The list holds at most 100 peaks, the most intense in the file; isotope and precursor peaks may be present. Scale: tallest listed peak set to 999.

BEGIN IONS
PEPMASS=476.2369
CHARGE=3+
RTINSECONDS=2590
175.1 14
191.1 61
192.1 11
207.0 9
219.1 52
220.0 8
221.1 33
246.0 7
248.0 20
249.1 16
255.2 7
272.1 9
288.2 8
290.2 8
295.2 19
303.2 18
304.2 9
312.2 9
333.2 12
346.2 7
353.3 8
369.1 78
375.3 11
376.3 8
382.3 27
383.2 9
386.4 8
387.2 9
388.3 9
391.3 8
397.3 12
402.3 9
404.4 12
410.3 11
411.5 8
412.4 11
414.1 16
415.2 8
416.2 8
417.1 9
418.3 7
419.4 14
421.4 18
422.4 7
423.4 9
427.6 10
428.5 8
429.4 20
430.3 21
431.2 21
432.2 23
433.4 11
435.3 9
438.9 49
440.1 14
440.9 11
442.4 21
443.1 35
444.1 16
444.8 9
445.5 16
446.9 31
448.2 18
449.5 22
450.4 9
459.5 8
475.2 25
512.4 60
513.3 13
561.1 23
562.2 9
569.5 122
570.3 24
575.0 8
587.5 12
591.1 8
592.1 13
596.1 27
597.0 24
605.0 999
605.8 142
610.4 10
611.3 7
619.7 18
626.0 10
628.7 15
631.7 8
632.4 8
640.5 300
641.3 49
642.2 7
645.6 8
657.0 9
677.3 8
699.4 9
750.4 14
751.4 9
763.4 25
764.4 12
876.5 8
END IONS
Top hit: FAANFLSDEEKR - confident, 99%
Chemical formula: C63H95N17O21
Matched intensity: 56%
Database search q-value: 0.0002
Species: Trypanosoma cruzi
Order not fixed by the main ion series: S7-E9, E10-R12
Fragment ions:
a2	191.1
b2	219.1
y6++	382.3
y3	432.2
y7++	438.9
y8++	512.4
y9++	569.5
y10++	605.0
y11++	640.5
y6	763.4
y6 13C	764.4

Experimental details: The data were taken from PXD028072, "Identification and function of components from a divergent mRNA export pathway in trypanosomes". Sample source (organism): Trypanosoma cruzi Dm28c. Recorded for this sample: strain: Dm28c; genotype: wild type. Digest: trypsin. Instrument of acquisition: LTQ Orbitrap XL ETD. The fragment scans are low resolution (about ±0.5 m/z).